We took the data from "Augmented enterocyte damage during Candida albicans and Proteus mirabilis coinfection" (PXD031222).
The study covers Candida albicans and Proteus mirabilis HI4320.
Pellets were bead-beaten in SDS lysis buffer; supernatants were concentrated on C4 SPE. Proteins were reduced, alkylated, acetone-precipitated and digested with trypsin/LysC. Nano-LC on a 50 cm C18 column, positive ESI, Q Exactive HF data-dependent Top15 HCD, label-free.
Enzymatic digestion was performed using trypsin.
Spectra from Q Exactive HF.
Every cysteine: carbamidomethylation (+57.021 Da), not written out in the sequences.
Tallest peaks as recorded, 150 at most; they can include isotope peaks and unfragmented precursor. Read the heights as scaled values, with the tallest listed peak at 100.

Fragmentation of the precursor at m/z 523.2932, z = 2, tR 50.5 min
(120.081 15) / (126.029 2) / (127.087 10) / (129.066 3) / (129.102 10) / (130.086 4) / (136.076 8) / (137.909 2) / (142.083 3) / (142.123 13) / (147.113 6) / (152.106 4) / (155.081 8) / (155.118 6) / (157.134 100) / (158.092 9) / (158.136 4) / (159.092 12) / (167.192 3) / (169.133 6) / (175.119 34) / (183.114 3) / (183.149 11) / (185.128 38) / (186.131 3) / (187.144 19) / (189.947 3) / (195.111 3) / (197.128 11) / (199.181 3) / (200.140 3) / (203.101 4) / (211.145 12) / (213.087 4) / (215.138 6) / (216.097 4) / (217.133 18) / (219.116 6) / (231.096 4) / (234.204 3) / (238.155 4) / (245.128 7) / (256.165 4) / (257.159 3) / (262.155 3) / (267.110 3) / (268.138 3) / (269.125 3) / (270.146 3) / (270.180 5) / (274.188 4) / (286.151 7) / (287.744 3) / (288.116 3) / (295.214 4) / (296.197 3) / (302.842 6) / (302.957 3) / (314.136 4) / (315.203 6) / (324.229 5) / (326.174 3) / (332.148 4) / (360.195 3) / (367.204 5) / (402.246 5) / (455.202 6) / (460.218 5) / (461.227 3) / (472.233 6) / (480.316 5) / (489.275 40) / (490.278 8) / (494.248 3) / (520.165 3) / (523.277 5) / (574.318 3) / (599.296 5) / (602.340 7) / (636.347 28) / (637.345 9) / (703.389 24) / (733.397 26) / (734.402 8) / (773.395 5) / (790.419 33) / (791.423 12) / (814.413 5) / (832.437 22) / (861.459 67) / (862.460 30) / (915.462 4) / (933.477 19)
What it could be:
1. AIAGPFSQVR (prob. 99%)
Elemental formula: C47H76N14O13 | Precursor error: +0.2 ppm | Share of listed intensity explained: 60% | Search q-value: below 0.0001 | Precursor neutral mass: 1044.572 Da
Annotation: immonium F (120.081), int. GP-CO (127.087), int. AG (129.066), int. GP (155.081), a(2) (157.134), y(1)-NH3 (158.092), a(2) 13C (158.136), y(1) (175.119), b(2) (185.128), b(2) 13C (186.131), int. SQ (216.097), int. PF-CO (217.133), b(3)-H2O (238.155), int. PF (245.128), b(3) (256.165), y(2)-NH3 (257.159), y(2) (274.188), y(6)++ (367.204), y(3) (402.246), int. PFSQ (460.218), y(4) (489.275), y(4) 13C (490.278), y(5) (636.347), y(5) 13C (637.345), y(6) (733.397), y(6) 13C (734.402), y(7)-NH3 (773.395), y(7) (790.419), y(7) 13C (791.423), y(8) (861.459), y(8) 13C (862.460)